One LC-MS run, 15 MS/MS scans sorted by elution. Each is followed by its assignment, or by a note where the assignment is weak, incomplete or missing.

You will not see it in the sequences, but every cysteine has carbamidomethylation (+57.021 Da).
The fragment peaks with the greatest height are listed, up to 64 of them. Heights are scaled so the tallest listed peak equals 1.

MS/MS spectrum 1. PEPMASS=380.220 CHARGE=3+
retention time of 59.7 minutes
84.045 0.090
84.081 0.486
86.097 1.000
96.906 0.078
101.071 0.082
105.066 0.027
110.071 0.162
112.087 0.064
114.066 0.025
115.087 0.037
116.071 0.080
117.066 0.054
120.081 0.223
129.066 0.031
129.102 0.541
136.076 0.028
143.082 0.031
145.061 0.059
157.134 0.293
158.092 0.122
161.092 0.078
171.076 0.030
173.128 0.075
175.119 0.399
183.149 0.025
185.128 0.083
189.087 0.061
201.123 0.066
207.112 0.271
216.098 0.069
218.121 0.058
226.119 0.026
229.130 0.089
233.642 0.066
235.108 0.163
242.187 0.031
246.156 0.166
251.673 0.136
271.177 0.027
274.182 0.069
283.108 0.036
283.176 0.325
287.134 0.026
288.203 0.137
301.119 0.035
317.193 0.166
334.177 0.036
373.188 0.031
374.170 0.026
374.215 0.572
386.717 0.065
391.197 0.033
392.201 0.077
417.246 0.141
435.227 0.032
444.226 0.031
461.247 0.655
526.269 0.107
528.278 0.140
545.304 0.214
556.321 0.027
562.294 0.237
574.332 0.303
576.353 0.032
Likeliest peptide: IKSFVTSGAAR at M+2
Assignment confidence: 95%
Next best: none
Modifications: none | Chemical formula: C50H85N15O15 | Monoisotopic mass: 1135.6350 Da | Residues the ladder does not order: I1-K2, S3-V5
Peaks accounted for:
- 175.119: y(1)
- 246.156: y(2)
- 317.193: y(3)
- 374.215: y(4)
- 461.247: y(5)
- 562.294: y(6)
- 242.187: b(2)
- 158.092: y(1)-17
- 229.130: y(2)-17
- 101.071: int GA-28
- 115.087: int AA-28
- 117.066: int SG-28
- 129.066: int GA
- 143.082: int AA
- 145.061: int SG
- 161.092: int TS-28
- 171.076: int TS-18
- 173.128: int VT-28
- 189.087: int TS
- 201.123: int VT
- 207.112: int SF-28
- 216.098: int SGA
- 235.108: int SF
- 287.134: int SGAA
- 334.177: int SFV
- 435.227: int SFVT
- 84.081: imm. K-17
- 86.097: imm. L/I
- 112.087: imm. R-17
- 120.081: imm. F

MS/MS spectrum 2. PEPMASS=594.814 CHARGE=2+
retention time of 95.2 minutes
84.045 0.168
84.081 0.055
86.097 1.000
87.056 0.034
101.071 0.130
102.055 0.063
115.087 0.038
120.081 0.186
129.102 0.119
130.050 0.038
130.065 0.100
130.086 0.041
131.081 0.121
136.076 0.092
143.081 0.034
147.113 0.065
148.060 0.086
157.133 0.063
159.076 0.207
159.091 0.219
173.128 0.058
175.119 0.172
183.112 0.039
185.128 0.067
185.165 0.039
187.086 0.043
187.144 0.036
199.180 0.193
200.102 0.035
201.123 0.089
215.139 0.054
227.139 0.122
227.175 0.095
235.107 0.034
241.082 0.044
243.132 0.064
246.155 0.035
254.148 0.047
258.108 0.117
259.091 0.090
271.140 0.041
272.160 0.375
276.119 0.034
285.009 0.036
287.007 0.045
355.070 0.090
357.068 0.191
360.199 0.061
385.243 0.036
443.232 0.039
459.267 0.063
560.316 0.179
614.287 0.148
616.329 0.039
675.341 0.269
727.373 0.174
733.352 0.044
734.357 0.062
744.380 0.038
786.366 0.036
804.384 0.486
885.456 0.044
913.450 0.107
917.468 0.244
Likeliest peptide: SALLEDTVNAR
Assignment confidence: 99%
Next best: none
Modifications: none | Chemical formula: C49H85N15O19 | Monoisotopic mass: 1187.6146 Da | Residues the ladder does not order: S1-A2
Peaks accounted for:
- 175.119: y(1)
- 246.155: y(2)
- 360.199: y(3)
- 459.267: y(4)
- 560.316: y(5)
- 675.341: y(6)
- 804.384: y(7)
- 917.468: y(8)
- 159.076: b(2)
- 272.160: b(3)
- 385.243: b(4)
- 786.366: y(7)-18
- 254.148: b(3)-18
- 131.081: a(2)
- 157.133: int AL-28
- 173.128: int TV-28
- 183.112: int TV-18
- 185.128: int AL
- 199.180: int LL-28
- 201.123: int TV
- 215.139: int LE-28
- 227.175: int LL
- 243.132: int LE
- 84.045: imm. E-18
- 86.097: imm. L/I
- 87.056: imm. N
- 102.055: imm. E

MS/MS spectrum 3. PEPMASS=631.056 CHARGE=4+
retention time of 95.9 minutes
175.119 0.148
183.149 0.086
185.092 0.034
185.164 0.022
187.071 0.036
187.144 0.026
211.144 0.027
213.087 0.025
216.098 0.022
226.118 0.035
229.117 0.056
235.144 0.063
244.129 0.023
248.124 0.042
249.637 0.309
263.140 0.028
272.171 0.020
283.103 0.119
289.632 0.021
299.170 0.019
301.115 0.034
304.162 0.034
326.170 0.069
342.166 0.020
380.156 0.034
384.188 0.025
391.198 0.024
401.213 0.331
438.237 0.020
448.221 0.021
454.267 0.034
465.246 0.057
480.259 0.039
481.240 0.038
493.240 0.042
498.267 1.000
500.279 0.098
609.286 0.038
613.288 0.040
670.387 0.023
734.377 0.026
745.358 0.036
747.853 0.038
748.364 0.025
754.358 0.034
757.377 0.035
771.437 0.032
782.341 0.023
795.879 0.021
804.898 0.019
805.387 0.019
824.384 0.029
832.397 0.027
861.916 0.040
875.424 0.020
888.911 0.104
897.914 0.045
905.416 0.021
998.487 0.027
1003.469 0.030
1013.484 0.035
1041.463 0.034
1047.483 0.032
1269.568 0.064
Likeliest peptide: EGNPIDKPIYNHETGELDPPER at M+1
Assignment confidence: 99%
Next best: none
Modifications: none | Chemical formula: C109H166N30O39 | Monoisotopic mass: 2519.1928 Da | Residues the ladder does not order: E1-G2, P4-E13, T14-E16
Peaks accounted for:
- 175.119: y(1)
- 304.162: y(2)
- 401.213: y(3)
- 498.267: y(4)
- 249.637: y(4)^2
- 613.288: y(5)
- 1013.484: y(9)
- 187.071: b(2)
- 301.115: b(3)
- 897.914: b(16)^2
- 384.188: y(3)-17
- 480.259: y(4)-18
- 481.240: y(4)-17
- 283.103: b(3)-18
- 380.156: b(4)-18
- 493.240: b(5)-18
- 745.358: b(13)-18^2
- 795.879: b(14)-18^2
- 824.384: b(15)-18^2
- 888.911: b(16)-18^2
- 1003.469: b(18)-17^2
- 183.149: int PI-28
- 185.092: int DP-28
- 211.144: int PI
- 213.087: int DP
- 229.117: int ID
- 244.129: int DK
- 326.170: int PID
- 391.198: int IYN
- 454.267: int PIDK

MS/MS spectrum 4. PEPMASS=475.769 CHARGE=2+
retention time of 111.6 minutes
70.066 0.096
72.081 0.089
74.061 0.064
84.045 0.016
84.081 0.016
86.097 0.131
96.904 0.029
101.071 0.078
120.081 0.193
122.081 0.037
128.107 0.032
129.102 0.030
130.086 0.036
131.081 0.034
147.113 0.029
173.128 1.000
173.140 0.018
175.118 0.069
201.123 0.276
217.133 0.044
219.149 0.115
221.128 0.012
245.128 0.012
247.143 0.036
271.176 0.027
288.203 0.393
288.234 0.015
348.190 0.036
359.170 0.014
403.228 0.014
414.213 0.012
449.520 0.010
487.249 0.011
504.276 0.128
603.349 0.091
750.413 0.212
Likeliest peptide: none found

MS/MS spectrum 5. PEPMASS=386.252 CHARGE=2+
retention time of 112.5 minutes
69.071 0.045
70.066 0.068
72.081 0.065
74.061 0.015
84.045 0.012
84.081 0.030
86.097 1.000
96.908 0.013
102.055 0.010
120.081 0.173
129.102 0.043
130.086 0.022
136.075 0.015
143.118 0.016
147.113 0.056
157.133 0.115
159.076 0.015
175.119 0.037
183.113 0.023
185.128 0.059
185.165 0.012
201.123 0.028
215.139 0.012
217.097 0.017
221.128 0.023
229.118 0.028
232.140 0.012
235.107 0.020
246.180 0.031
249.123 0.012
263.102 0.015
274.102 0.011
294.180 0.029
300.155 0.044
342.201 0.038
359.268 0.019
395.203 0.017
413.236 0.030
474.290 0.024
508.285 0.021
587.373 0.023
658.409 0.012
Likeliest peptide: IAIDLVK
Assignment confidence: 45%
Next best: LAVELVK, 45%
Different peptides fit this precursor.
Peaks accounted for, assuming the first:
- 147.113: y(1)
- 246.180: y(2)
- 359.268: y(3)
- 474.290: y(4)
- 587.373: y(5)
- 658.409: y(6)
- 185.128: b(2)
- 413.236: b(4)
- 129.102: y(1)-18
- 130.086: y(1)-17
- 157.133: a(2)
- 201.123: int ID-28
- 229.118: int ID
- 300.155: int AID
- 342.201: int IDL
- 72.081: imm. V
- 84.081: imm. K-17
- 86.097: imm. L/I

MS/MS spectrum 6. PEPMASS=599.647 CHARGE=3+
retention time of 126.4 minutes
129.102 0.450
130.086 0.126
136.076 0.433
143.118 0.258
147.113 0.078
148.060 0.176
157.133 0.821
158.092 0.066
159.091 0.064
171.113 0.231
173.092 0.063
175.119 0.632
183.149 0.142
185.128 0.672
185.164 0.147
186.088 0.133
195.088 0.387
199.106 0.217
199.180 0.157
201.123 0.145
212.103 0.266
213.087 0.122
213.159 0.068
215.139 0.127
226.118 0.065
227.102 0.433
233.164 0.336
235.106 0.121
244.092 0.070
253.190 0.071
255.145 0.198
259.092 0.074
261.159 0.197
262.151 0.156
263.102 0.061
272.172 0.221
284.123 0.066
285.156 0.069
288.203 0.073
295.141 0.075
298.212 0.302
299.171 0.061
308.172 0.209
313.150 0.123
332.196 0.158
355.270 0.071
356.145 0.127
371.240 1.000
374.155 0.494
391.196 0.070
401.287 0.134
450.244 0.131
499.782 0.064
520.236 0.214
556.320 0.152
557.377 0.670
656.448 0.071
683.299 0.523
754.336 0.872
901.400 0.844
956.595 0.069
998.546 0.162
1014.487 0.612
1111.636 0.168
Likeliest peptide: GHILNLGHGVLPNTPEE
Assignment confidence: 90%
Next best: none
Modifications: none | Chemical formula: C79H125N23O25 | Monoisotopic mass: 1795.9217 Da | Residues the ladder does not order: G1-H2, L4-G9, P12-T14, P15-E16
Peaks accounted for:
- 148.060: y(1)
- 374.155: y(3)
- 195.088: b(2)
- 308.172: b(3)
- 450.244: b(9)^2
- 998.546: b(10)
- 499.782: b(10)^2
- 1111.636: b(11)
- 556.320: b(11)^2
- 259.092: y(2)-18
- 356.145: y(3)-18

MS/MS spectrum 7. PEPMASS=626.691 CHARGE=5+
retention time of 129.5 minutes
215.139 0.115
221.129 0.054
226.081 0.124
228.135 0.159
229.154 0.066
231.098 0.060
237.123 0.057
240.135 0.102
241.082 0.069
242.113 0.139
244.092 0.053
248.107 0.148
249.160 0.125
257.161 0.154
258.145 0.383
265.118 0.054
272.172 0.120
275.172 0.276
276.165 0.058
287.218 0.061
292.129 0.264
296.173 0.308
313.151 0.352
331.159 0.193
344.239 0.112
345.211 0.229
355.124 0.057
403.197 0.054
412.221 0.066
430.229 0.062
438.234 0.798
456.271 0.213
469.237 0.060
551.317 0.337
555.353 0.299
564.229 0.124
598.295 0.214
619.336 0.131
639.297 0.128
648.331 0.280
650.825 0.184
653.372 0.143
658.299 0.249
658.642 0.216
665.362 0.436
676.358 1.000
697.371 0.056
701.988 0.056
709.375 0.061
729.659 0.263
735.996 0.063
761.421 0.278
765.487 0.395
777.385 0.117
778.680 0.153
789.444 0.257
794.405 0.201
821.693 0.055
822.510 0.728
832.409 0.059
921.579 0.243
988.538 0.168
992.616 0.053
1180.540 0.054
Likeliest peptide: RIWYGIATSHDFESHDGMTEENLYQK at M+2
Assignment confidence: 95%
Next best: none
Modifications: none | Chemical formula: C138H199N37O45S | Monoisotopic mass: 3126.4141 Da | Residues the ladder does not order: R1-W3, A7-D11, F12-S14, H15-D16, T19-E20, Q25-K26
Peaks accounted for:
- 275.172: y(2)
- 438.234: y(3)
- 551.317: y(4)
- 276.165: y(4)^2
- 665.362: y(5)
- 794.405: y(6)
- 456.271: b(3)
- 619.336: b(4)
- 676.358: b(5)
- 789.444: b(6)
- 650.825: b(11)^2
- 832.409: b(14)^2
- 639.297: b(16)^3
- 658.299: b(17)^3
- 701.988: b(18)^3
- 778.680: b(20)^3
- 821.693: b(21)^3
- 257.161: y(2)-18
- 258.145: y(2)-17
- 648.331: y(5)-17
- 777.385: y(6)-17
- 226.081: int EN-18
- 228.135: int NL
- 231.098: int TE
- 244.092: int EN
- 292.129: int YQ

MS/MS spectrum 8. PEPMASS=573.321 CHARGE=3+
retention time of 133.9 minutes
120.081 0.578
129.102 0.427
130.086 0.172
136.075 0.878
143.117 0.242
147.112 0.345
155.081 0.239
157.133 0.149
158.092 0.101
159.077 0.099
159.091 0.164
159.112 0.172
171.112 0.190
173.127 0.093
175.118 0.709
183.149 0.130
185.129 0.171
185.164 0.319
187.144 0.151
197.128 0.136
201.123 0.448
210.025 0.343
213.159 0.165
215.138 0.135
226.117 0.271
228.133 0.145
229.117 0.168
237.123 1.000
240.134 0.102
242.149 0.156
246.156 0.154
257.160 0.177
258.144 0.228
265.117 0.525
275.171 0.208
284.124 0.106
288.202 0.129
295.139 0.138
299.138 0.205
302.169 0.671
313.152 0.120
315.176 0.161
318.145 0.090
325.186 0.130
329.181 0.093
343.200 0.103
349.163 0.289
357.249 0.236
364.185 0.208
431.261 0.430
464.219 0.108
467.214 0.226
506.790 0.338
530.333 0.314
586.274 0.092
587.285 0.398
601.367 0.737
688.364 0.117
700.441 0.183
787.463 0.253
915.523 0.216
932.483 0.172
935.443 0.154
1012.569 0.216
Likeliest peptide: TYVALGTPGASVAVGVQK
Assignment confidence: 99%
Next best: none
Modifications: none | Chemical formula: C77H128N20O24 | Monoisotopic mass: 1716.9410 Da | Residues the ladder does not order: T1-Y2, A4-T7, G9-A10, G15-V16
Peaks accounted for:
- 147.112: y(1)
- 275.171: y(2)
- 431.261: y(4)
- 530.333: y(5)
- 601.367: y(6)
- 700.441: y(7)
- 787.463: y(8)
- 915.523: y(10)
- 1012.569: y(11)
- 506.790: y(11)^2
- 265.117: b(2)
- 364.185: b(3)
- 129.102: y(1)-18
- 130.086: y(1)-17
- 257.160: y(2)-18
- 258.144: y(2)-17
- 688.364: b(7)-18
- 237.123: a(2)
- 143.117: int VA-28
- 155.081: int PG
- 157.133: int AL-28
- 159.077: int GT
- 171.112: int VA
- 185.129: int AL
- 226.117: int PGA
- 228.133: int VQ
- 242.149: int ALG
- 313.152: int GTPG
- 329.181: int ASVA
- 136.075: imm. Y

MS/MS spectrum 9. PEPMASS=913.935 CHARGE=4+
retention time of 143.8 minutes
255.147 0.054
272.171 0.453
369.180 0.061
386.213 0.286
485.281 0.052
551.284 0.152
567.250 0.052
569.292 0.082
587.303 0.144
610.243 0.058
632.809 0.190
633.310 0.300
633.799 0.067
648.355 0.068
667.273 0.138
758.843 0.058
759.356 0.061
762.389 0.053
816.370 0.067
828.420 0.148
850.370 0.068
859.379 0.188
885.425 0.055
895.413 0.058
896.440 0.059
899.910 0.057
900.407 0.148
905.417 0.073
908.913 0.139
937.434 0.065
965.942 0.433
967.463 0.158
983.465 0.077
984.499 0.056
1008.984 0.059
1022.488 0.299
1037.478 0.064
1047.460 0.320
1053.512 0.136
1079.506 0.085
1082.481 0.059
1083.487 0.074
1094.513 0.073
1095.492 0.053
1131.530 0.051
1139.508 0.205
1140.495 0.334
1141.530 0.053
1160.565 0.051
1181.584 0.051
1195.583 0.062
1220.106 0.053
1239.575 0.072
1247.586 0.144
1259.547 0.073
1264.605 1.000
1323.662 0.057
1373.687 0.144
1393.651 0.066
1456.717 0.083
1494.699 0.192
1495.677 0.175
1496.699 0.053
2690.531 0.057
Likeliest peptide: RAAEYM[Oxidation]THAPN[Deamidated]GSINSVGGIITEPNSGFNYVNPR at M+2
Assignment confidence: 90%
Next best: none
Modifications: oxidation on M6 and deamidation on N11 | Chemical formula: C157H240N46O53S | Monoisotopic mass: 3649.7220 Da | Residues the ladder does not order: R1-A9, P10-N11, G12-I14, N15-S16, P24-N25, S26-F28, P33-R34
Peaks accounted for:
- 272.171: y(2)
- 386.213: y(3)
- 485.281: y(4)
- 648.355: y(5)
- 762.389: y(6)
- 1053.512: y(9)
- 1264.605: y(11)
- 632.809: y(11)^2
- 1393.651: y(12)
- 1494.699: y(13)
- 1047.460: b(9)
- 1259.547: b(11)
- 758.843: b(14)^2
- 859.379: b(16)^2
- 908.913: b(17)^2
- 937.434: b(18)^2
- 965.942: b(19)^2
- 1022.488: b(20)^2
- 255.147: y(2)-17
- 1247.586: y(11)-17
- 983.465: b(9)-64
- 850.370: b(16)-18^2
- 899.910: b(17)-18^2
- 900.407: b(17)-17^2
- 633.310: y(11)^2 iso1

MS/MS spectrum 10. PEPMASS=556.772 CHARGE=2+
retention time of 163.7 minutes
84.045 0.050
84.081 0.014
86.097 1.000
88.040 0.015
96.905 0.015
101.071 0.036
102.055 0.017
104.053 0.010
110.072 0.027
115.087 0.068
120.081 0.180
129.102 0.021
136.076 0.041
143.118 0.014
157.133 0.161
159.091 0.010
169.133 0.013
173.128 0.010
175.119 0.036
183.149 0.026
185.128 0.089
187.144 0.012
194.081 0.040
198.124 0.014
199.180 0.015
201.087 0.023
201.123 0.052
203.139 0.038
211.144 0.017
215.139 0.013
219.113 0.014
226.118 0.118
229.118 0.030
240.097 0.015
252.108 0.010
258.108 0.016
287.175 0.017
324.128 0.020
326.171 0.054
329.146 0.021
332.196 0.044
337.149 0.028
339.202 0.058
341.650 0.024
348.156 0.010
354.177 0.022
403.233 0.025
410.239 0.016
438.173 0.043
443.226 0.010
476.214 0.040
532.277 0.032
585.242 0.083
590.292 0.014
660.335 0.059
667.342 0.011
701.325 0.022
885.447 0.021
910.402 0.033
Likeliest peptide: unknown

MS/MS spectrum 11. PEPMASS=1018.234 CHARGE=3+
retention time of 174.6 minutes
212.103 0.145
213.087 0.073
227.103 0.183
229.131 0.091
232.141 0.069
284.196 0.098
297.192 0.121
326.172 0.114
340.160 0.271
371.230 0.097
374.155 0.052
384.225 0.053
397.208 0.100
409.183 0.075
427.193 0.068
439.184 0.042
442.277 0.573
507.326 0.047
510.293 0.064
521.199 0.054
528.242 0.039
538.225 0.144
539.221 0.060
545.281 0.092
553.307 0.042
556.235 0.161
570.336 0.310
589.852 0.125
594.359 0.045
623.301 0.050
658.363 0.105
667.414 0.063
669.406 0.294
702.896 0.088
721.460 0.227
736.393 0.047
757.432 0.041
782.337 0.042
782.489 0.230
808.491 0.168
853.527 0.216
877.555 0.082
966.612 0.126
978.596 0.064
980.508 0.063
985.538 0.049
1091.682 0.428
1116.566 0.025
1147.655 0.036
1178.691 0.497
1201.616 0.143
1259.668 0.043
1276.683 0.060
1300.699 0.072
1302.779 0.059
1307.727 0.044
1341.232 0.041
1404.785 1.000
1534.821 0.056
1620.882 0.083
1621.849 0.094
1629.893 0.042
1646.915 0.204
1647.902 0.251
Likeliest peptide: unassigned

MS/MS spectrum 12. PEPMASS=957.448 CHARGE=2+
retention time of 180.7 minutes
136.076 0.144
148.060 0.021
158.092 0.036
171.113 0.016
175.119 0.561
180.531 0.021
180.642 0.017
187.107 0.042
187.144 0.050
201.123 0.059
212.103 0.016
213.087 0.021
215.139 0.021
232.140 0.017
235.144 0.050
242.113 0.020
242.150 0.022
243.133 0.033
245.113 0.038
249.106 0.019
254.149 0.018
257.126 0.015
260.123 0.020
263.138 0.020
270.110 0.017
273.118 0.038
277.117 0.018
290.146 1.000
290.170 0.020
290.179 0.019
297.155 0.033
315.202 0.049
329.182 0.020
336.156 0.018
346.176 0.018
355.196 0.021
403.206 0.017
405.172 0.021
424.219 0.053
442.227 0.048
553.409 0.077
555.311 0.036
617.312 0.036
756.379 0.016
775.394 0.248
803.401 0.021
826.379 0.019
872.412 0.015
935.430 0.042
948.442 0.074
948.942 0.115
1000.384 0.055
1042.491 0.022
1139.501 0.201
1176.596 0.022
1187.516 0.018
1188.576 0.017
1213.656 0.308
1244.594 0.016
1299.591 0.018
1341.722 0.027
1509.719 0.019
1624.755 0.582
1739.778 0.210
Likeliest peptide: unidentified

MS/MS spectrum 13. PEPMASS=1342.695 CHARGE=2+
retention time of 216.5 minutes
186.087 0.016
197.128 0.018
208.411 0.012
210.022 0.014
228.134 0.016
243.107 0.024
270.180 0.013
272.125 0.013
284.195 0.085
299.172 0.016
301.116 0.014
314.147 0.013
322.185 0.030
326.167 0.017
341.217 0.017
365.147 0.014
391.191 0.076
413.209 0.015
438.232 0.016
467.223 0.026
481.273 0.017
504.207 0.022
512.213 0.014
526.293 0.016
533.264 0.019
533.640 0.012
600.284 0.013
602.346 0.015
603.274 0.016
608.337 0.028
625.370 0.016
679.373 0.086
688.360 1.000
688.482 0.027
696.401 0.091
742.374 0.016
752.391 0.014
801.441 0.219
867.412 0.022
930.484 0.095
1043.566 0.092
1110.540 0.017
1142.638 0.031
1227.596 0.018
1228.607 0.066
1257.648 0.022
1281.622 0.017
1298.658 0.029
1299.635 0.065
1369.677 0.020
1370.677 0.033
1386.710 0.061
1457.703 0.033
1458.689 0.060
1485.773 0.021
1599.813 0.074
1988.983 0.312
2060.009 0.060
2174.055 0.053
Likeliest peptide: GLIVQNAPYDKVEDVLEIPSLSER
Assignment confidence: 90%
Next best: none
Modifications: none | Chemical formula: C119H194N30O40 | Monoisotopic mass: 2683.4069 Da | Residues the ladder does not order: G1-I3, V4-N6, P8-K11, E13-D14, P19-L21, S22-R24
Peaks accounted for:
- 391.191: y(3)
- 688.360: y(6)
- 801.441: y(7)
- 930.484: y(8)
- 1043.566: y(9)
- 1142.638: y(10)
- 1386.710: y(12)
- 1485.773: y(13)
- 284.195: b(3)
- 625.370: b(6)
- 696.401: b(7)
- 1369.677: y(12)-17
- 608.337: b(6)-17
- 679.373: b(7)-17
- 186.087: int NA
- 228.134: int VQ
- 243.107: int QN
- 341.217: int IVQ
- 413.209: int VQNA
- 1370.677: y(12)-17 iso1

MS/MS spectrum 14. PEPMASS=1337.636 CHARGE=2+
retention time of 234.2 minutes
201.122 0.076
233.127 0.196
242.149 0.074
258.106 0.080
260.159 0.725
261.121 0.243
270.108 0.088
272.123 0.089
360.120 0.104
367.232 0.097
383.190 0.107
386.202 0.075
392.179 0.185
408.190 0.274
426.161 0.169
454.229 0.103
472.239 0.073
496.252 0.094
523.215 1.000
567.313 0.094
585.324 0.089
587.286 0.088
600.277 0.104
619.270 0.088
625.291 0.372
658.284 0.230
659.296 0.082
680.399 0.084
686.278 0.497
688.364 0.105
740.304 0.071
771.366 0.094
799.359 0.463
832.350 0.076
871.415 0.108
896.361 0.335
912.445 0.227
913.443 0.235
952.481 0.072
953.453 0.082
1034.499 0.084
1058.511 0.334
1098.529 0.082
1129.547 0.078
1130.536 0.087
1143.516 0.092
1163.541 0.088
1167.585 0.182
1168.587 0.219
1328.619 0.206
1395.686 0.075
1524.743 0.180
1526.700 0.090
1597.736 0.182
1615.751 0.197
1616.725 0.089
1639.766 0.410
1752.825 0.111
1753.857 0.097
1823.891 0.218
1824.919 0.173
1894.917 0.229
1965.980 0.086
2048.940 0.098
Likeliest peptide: NFSEETAAAIDEEVSKLVDEAYSR at M+1
Assignment confidence: 90%
Next best: none
Modifications: none | Chemical formula: C114H177N29O45 | Monoisotopic mass: 2672.2453 Da | Residues the ladder does not order: N1-E4, E5-T6, E13-V14, S15-K16, L17-V18, A21-R24
Peaks accounted for:
- 496.252: y(4)
- 625.291: y(5)
- 740.304: y(6)
- 952.481: y(8)
- 1167.585: y(10)
- 1395.686: y(12)
- 1524.743: y(13)
- 1639.766: y(14)
- 1752.825: y(15)
- 1823.891: y(16)
- 912.445: y(16)^2
- 1894.917: y(17)
- 1965.980: y(18)
- 1098.529: y(20)^2
- 1034.499: b(10)
- 2048.940: b(19)
- 408.190: y(3)-17
- 832.350: b(8)-18
- 1328.619: precursor-17^2
- 1168.587: y(10) iso1

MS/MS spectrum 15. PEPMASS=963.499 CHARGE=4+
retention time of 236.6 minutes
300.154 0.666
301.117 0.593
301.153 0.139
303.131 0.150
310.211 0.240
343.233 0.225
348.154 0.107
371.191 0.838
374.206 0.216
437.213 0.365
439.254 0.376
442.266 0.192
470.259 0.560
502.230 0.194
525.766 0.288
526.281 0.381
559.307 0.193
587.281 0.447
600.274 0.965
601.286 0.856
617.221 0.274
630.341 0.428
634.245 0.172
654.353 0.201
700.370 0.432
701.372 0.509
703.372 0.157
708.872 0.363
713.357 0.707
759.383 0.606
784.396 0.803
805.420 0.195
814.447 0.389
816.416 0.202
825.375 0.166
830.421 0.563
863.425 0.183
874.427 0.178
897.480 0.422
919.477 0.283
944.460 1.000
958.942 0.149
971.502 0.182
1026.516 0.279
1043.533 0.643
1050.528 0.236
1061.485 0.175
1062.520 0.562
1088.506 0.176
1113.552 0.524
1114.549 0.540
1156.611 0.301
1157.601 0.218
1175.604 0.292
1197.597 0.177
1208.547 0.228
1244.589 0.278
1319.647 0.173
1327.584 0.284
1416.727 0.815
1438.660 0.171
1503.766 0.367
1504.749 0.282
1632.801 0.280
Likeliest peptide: AEVAVMVYQALVQDNNFP[Oxidation]VIESPYLVNAEATDVPK at M+1
Assignment confidence: 90%
Next best: none
Modifications: oxidation on P18 | Chemical formula: C173H269N41O56S | Monoisotopic mass: 3848.9183 Da | Residues the ladder does not order: A1-V3, M6-V7, Q9-A10, V12-I20, P23-Y24, T31-D32, V33-K35
Peaks accounted for:
- 343.233: y(3)
- 559.307: y(5)
- 630.341: y(6)
- 759.383: y(7)
- 830.421: y(8)
- 944.460: y(9)
- 1043.533: y(10)
- 1156.611: y(11)
- 1416.727: y(13)
- 708.872: y(13)^2
- 1503.766: y(14)
- 1632.801: y(15)
- 300.154: b(3)
- 371.191: b(4)
- 470.259: b(5)
- 700.370: b(7)
- 863.425: b(8)
- 1062.520: b(10)
- 1175.604: b(11)
- 1026.516: y(10)-17
- 1157.601: b(11)-18
- 442.266: a(5)
- 348.154: int SPY
- 374.206: int PYL
- 701.372: b(7) iso1

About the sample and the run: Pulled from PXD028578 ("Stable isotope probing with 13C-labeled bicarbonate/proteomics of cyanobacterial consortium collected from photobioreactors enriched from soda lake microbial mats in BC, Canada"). Sample: Phormidium sp. OSCR. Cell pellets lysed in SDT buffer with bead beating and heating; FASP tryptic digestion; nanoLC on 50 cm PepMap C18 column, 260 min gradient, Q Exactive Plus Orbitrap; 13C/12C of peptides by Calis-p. Sample details: material: cell pellet; treatment: 13C-bicarbonate (2% 13C); setting: stirred photobioreactor, 16:8 h light:dark. Digestion protease: trypsin. Precursor fragmentation: HCD.